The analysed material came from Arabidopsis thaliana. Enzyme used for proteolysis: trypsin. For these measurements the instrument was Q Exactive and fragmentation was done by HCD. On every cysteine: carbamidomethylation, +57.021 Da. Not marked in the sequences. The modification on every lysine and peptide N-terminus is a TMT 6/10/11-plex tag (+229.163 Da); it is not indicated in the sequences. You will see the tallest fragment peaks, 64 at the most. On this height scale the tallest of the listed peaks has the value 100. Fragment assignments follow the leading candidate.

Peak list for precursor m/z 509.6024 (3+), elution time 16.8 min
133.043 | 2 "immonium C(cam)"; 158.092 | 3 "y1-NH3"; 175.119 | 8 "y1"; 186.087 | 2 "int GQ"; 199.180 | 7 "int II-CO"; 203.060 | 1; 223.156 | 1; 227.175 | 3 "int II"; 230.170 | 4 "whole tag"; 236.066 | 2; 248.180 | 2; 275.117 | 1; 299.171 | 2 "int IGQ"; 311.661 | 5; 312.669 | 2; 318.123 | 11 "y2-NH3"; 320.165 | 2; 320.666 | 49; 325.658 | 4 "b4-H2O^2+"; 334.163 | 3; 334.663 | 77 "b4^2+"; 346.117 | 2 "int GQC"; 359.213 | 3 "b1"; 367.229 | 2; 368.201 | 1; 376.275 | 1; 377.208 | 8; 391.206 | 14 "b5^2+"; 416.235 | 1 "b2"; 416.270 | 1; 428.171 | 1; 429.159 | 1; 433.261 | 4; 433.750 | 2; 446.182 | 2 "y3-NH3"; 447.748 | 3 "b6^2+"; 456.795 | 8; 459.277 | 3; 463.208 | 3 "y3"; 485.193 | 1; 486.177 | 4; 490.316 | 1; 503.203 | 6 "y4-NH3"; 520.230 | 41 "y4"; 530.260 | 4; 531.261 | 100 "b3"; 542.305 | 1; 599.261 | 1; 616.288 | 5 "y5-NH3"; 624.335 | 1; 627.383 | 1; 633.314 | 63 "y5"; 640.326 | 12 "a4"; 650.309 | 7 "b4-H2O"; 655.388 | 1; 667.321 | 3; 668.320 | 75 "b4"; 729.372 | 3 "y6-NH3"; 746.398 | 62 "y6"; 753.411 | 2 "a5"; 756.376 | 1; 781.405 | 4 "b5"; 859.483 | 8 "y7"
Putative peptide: EGDHIIIGQCR (50%); or EGDHLIIGQCR (50%)